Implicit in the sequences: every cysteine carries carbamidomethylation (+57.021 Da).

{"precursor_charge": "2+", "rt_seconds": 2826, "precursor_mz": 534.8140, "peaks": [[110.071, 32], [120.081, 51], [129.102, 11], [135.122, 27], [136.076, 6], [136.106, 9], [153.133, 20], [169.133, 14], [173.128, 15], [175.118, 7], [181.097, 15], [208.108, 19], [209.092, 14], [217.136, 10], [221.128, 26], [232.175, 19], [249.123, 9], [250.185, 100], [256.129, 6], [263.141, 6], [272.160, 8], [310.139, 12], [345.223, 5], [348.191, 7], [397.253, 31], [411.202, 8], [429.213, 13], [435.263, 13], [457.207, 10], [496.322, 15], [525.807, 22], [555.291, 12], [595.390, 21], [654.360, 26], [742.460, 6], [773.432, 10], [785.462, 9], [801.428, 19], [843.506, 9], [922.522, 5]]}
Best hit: QPTFVVFPK[Label:13C(6)] [99%]
PTMs: a heavy SILAC label on K9
Theoretical neutral mass: 1067.6111 Da
Fragment ions: 120.081 is immonium F | 135.122 is y1-18 | 136.106 is y1-17 | 153.133 is y1 | 208.108 is b2-18 | 209.092 is b2-17 | 221.128 is internal-TF-28 | 232.175 is y2-18 | 249.123 is internal-TF | 250.185 is y2 | 310.139 is b3-17 | 348.191 is internal-TFV | 397.253 is y3 | 457.207 is b4-17 | 496.322 is y4 | 525.807 is precursor-18^2+ | 555.291 is b5-18 | 595.390 is y5 | 654.360 is b6-18 | 742.460 is y6 | 801.428 is b7-18 | 843.506 is y7

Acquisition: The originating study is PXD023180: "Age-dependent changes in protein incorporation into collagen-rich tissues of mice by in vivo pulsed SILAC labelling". Source species: Mus musculus. Protein cleavage by trypsin. Peptide fragmentation: HCD.